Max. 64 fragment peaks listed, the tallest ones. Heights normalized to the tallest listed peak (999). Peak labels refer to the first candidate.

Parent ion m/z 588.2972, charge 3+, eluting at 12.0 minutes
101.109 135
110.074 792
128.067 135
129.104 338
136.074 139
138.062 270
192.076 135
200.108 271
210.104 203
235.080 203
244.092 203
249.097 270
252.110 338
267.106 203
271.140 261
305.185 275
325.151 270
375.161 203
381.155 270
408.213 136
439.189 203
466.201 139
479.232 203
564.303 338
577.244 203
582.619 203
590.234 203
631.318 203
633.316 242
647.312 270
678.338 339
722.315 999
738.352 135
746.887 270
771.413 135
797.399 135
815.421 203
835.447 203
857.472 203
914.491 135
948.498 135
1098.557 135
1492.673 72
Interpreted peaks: y3 = 305.19 | y6 = 564.30 | y7 = 678.34 | y14 2+ = 746.89 | b3 = 271.14 | b5 = 479.23 | b7 = 722.32 | b9 = 948.50 | y1-H2O = 129.10 | y8-H2O = 797.40 | y14-NH3 2+ = 738.35 | b4-NH3 = 325.15 | precursor-NH3 3+ = 582.62 | internal EN = 244.09 | internal HN = 252.11 | internal HEN = 381.16 | H immonium = 110.07
Candidates, best first:
- AAQAHENIIHNTGTTGK - very likely
Elemental formula: C73H119N25O26 | Mass error: -3.4 ppm | Cleavages seen: 7 of 16 | Protein match: Quinone oxidoreductase (CRYZ, G1SIW8) | Position in protein: 308-324 | Protein's organism: Oryctolagus cuniculus | Measured neutral mass: 1761.870 Da

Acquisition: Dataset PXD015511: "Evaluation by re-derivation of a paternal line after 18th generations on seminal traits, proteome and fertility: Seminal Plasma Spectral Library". Taxonomy: Oryctolagus cuniculus. Experimental condition: strain: paternal line R; material: seminal plasma; extract: 1D SDS-PAGE gel slices, in-gel trypsin digest. Proteolysis was carried out with trypsin. Acquired on TripleTOF 5600.